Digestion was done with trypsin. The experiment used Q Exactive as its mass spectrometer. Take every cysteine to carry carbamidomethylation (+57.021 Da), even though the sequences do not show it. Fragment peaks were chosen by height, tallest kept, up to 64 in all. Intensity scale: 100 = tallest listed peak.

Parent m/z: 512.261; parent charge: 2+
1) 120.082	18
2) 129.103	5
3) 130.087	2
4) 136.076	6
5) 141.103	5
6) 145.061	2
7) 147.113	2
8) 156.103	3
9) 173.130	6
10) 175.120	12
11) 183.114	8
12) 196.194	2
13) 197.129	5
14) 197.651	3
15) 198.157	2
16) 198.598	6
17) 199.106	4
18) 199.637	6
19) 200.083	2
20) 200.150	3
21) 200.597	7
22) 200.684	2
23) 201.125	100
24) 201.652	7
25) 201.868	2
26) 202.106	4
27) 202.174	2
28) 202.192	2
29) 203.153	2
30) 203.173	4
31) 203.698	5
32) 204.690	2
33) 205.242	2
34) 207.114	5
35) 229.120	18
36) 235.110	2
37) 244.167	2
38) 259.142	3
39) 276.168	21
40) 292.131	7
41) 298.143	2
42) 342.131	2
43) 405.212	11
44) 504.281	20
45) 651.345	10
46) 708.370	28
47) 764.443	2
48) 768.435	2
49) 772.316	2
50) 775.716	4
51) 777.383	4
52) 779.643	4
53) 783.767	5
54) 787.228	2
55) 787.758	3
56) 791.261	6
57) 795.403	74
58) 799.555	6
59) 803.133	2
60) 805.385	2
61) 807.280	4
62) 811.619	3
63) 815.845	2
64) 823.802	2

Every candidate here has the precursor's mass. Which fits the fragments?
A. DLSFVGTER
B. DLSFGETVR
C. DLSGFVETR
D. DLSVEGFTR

C, sequence DLSGFVETR. b and y ions matched in the spectrum: 5 for A, 5 for B, 8 for C and 5 for D.

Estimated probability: 0.99
Peak annotations: 120.082 = imm. F, 145.061 = internal SG, 175.120 = y1, 201.125 = a2, 229.120 = b2, 259.142 = y2-NH3, 276.168 = y2, 292.131 = internal SGF, 298.143 = b3-H2O, 405.212 = y3, 504.281 = y4, 651.345 = y5, 708.370 = y6, 795.403 = y7